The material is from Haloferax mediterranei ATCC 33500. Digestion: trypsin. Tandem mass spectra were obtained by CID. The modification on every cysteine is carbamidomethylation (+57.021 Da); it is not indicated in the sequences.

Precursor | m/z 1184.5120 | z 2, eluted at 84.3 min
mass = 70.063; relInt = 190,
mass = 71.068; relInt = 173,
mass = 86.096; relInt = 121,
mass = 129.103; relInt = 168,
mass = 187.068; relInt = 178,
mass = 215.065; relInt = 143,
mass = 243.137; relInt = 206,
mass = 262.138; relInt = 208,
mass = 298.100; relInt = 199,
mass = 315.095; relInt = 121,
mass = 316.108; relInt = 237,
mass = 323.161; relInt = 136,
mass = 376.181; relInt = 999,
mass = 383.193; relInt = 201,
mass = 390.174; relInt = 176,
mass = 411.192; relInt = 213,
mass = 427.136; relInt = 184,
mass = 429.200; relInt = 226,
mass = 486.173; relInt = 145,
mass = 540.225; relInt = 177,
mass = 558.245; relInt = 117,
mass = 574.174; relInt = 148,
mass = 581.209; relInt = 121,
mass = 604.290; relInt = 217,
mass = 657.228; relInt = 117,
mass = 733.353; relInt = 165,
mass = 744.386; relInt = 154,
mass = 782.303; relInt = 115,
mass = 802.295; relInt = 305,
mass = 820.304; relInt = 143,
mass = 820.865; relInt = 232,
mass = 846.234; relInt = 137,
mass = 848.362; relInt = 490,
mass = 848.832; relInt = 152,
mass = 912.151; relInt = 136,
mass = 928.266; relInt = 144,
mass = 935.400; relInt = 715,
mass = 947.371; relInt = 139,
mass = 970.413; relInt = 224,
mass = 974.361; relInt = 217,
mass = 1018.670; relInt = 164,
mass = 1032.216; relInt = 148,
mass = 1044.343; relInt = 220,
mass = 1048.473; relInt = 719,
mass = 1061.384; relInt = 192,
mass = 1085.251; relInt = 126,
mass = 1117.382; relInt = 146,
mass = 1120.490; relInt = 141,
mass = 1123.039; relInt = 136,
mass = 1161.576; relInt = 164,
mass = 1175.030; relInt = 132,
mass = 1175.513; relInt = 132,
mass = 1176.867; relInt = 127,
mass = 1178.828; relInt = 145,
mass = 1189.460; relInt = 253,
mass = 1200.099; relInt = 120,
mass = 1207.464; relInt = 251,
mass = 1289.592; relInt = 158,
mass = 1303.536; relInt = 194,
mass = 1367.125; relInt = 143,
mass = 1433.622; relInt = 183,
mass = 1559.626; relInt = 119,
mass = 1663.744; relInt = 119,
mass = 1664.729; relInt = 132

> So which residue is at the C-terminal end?
Lysine (K)

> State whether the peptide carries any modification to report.
Yes, record oxidation on M6.

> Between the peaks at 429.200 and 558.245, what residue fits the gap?
Between the peaks lies a gap of 129.045, matching glutamate (E), for which the residue mass is 129.043.

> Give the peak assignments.
262.14 -> y2 +DK, 376.18 -> y3 +N, 604.29 -> y5 +EV, 848.36 -> y7 +DE, 935.40 -> y8 +S, 1048.47 -> y9 +L, 1161.58 -> y10 +I, 1663.74 -> y14, 970.41 -> y16^2 +EM(+15.99), 316.11 -> b3 +EGE, 429.20 -> b4 +I, 558.25 -> b5 +E, 820.30 -> b7 +M(+15.99)D, 1207.46 -> b10 +MQQ, 1433.62 -> b12 +IL, 129.10 -> y1-H2O, 298.10 -> b3-H2O, 411.19 -> b4-H2O, 540.23 -> b5-H2O, 802.30 -> b7-H2O, 1061.38 -> b9-H2O, 1189.46 -> b10-H2O, 1303.54 -> b11-NH3, 1175.51 -> parent-H2O^2, 86.10 -> imm L/I

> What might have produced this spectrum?
EGEIEM(+15.99)DMQQILSDEEVNDK [very strong]

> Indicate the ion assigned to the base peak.
m/z: 376.181 | Ion: y3 | Description: the last 3 residues (NDK), charge 1+

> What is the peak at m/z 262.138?
What appears at m/z 262.138 is y2, namely the last 2 residues (DK), charge 1+.

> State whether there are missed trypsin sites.
Zero missed sites.